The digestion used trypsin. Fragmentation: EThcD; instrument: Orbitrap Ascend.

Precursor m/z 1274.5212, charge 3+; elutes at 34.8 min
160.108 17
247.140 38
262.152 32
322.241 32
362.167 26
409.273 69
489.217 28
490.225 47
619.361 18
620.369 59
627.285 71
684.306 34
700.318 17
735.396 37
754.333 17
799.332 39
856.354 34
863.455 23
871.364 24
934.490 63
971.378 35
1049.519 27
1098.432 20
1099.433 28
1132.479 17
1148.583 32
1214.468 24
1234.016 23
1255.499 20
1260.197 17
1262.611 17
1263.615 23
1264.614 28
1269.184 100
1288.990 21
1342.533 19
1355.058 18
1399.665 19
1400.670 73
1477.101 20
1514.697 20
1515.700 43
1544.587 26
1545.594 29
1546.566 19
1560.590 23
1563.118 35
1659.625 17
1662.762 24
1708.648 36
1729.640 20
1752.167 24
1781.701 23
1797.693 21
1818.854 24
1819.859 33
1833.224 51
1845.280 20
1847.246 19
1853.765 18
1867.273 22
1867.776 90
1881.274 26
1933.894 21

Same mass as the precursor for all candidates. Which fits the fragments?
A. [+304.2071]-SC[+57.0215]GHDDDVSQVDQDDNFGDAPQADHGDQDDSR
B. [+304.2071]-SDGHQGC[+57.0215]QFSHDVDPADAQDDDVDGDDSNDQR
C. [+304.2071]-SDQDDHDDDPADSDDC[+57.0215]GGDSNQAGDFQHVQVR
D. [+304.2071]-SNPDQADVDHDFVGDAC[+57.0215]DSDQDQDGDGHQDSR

[+304.2071]-SNPDQADVDHDFVGDAC[+57.0215]DSDQDQDGDGHQDSR, option D.

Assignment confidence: firm
What each peak is: 262.152 y2; 871.364 y8; 489.217 z4; 1098.432 z10; 1544.587 z28²⁺; 409.273 c1; 620.369 c3; 735.396 c4; 863.455 c5; 934.490 c6; 1049.519 c7; 1148.583 c8; 1263.615 c9; 1400.670 c10; 1515.700 c11; 1662.762 c12; 1818.854 c14; 1933.894 c15; 247.140 z2+H; 362.167 z3+H; 490.225 z4+H; 627.285 z5+H; 684.306 z6+H; 799.332 z7+H; 856.354 z8+H; 971.378 z9+H; 1099.433 z10+H; 1214.468 z11+H; 1342.533 z12+H; 619.361 c3-H; 1262.611 c9-H; 1399.665 c10-H; 1514.697 c11-H; 1264.614 c9+i; 1819.859 c14+i